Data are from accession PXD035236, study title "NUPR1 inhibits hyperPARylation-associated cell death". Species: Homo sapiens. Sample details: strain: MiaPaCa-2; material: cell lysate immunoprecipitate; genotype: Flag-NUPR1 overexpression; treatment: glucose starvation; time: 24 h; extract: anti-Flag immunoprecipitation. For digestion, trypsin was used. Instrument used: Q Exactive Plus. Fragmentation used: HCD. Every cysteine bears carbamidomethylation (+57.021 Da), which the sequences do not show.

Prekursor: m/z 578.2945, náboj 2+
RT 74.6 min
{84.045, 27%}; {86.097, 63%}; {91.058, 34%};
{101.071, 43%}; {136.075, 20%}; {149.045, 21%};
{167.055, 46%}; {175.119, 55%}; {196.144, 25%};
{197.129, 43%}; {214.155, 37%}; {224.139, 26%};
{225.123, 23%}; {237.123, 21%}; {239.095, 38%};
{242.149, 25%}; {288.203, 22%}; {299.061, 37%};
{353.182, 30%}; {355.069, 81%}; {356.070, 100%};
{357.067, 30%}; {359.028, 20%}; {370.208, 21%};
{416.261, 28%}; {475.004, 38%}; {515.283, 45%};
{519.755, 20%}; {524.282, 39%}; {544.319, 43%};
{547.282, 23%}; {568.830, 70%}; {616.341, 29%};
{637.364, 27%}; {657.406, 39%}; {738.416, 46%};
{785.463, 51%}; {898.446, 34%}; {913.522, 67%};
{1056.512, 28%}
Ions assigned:
y1 +R	175.119
y4 +YSV	524.282
y5 +L	637.364
y6 +T	738.416
y7 +C	898.446
y9 +GT	1056.512
y9-H2O(2+)	519.755
L/I immonium	86.097
Y immonium	136.075
Best match: VGTCTLYSVR
Match probability: 99%
Calculated mass: 1154.5754 Da; Precursor mass error: -0.8 ppm; Intensity explained: 22%; Bond coverage: 6 of 9; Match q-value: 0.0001; Protein match: Phospholipase D2 (PLD2, O14939); Protein positions: 81-90; Order taken from the database: G2-T3, Y7-V9
Apparently also in the isolation window: QLQQLQQLR (2+, m/z 577.83): b2 242.149, y2 288.203, b3 370.208, y3 416.261, y4 544.319, y5 657.406, y6 785.463, y7 913.522